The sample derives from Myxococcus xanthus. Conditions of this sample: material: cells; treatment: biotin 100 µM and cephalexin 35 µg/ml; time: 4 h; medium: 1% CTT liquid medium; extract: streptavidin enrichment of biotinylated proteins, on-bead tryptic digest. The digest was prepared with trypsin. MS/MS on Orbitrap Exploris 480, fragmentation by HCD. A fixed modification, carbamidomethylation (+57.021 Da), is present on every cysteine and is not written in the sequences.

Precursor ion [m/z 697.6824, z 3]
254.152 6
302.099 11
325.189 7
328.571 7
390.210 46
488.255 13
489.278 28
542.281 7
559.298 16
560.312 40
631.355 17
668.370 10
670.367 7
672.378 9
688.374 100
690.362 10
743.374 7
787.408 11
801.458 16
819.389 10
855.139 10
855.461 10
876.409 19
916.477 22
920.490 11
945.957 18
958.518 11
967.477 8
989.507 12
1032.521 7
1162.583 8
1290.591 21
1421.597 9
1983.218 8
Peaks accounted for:
mz,ion
390.21,y4
489.28,y5
560.31,y6
631.36,y7
688.37,y8
801.46,y9
916.48,y10
819.39,b7
876.41,b8
1290.59,b12
670.37,y8-H2O
302.10,ADD internal
Best candidate: GDFKEIEGLADDLGAAVGASR
Match probability: 99%
Modified residues: none
Error: -1.3 ppm
Share of listed intensity explained: 61%
Residues whose order the peaks leave open: G1-E7, L9-D11, G18-R21
Likely interfering peptide: SDSEDLFHFVEDIANQAR (3+, m/z 698.32): y4 488.26, y5 559.30, y6 672.38, y7 787.41, y10 1162.58